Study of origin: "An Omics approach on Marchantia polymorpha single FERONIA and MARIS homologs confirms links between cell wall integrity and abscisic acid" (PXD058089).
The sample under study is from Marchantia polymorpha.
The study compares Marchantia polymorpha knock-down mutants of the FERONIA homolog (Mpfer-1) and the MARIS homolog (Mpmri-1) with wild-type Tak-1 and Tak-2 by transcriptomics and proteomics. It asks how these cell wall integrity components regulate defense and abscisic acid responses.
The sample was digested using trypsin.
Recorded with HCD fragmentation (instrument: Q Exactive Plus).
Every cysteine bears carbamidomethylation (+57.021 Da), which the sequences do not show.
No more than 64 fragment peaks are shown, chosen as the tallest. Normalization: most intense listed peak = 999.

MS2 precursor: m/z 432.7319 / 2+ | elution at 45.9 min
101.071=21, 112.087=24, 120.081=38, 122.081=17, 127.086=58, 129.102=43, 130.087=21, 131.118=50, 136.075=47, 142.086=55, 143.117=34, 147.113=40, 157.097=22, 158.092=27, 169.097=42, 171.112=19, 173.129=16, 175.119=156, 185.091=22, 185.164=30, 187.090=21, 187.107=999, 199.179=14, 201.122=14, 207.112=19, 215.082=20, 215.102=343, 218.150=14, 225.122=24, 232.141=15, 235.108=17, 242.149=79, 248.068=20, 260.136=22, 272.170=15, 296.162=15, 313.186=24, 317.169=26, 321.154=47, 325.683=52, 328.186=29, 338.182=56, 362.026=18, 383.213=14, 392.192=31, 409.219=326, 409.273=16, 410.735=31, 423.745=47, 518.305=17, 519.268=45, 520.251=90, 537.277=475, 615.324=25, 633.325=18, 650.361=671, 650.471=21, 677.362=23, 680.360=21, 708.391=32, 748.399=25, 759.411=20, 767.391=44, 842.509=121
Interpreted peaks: 175.12 y1, 338.18 y2, 409.22 y3, 537.28 y4, 650.36 y5, 325.68 y5++, 215.10 b2, 328.19 b3, 158.09 y1-NH3, 321.15 y2-NH3, 392.19 y3-NH3, 519.27 y4-H2O, 520.25 y4-NH3, 317.17 y5-NH3++, 187.11 a2, 207.11 int. AY-CO, 235.11 int. AY, 242.15 int. LQ, 313.19 int. LQA, 101.07 Q immonium, 112.09 R-NH3 immonium, 136.08 Y immonium
Candidate: DVLQAYR [very high, 99%]
Mods: none
Chemical formula: C38H61N11O12
Monoisotopic mass: 863.4501 Da
Error: -1.0 ppm
Cleavages seen: 5 of 6
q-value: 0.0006
Observed mass: 863.449 Da